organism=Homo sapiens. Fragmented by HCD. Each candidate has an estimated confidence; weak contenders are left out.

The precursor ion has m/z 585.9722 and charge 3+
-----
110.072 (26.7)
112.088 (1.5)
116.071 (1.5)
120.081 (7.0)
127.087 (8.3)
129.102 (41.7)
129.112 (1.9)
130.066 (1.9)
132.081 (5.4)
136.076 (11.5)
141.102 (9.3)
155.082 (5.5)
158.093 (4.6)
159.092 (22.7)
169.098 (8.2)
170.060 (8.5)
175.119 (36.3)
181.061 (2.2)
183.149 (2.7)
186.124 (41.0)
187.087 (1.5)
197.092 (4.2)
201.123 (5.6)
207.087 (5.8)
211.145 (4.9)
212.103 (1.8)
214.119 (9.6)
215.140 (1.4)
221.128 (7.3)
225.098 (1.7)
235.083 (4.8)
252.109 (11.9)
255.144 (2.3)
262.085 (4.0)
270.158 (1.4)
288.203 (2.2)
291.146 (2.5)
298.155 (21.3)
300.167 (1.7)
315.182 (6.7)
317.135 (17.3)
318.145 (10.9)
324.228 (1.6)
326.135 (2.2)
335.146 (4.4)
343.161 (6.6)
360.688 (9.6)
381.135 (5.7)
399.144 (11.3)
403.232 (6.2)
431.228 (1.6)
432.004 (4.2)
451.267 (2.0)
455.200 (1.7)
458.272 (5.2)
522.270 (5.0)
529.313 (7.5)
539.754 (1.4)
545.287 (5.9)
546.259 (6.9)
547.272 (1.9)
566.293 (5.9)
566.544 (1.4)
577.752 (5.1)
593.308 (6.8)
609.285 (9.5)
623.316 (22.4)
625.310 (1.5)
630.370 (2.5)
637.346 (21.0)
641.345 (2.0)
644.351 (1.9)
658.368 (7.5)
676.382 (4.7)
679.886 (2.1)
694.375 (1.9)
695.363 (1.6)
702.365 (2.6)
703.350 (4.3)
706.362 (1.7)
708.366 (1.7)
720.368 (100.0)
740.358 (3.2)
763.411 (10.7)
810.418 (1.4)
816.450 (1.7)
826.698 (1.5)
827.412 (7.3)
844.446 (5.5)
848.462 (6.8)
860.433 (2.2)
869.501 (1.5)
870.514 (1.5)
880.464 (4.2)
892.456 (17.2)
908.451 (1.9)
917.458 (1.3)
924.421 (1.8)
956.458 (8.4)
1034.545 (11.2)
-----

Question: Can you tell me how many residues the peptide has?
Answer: Length: 14 residues.

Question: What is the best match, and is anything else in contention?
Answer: {"HNM[+15.9949]PLIWKPGYLDR": "confident, 99%"}

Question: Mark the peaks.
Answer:
175.119 → y1 +R
403.232 → y3 +LD
566.293 → y4 +Y
623.316 → y5 +G
720.368 → y6 +P
360.688 → y6++
848.462 → y7 +K
1034.545 → y8 +W
252.109 → b2 +HN
399.144 → b3 +M[+15.9949]
609.285 → b5 +PL
908.451 → b7 +IW
158.093 → y1-NH3
702.365 → y6-H2O
703.350 → y6-NH3
235.083 → b2-NH3
335.146 → b3-CH4SO
381.135 → b3-H2O
545.287 → b5-CH4SO
658.368 → b6-CH4SO
844.446 → b7-CH4SO
127.087 → int PG-CO
155.082 → int PG
183.149 → int PL-CO
211.145 → int PL
262.085 → int NM[+15.9949]
315.182 → int WK
318.145 → int PGY
324.228 → int PLI
431.228 → int PGYL
546.259 → int PGYLD
110.072 → imm. H
112.088 → imm. R-NH3
136.076 → imm. Y
159.092 → imm. W
Likely interfering peptide: NVESFASM[+15.9949]LR (2+, m/z 585.29): b2 214.119, y2 288.203, b3 343.161, y4 522.270, y5 593.308, y7 827.412, y8 956.458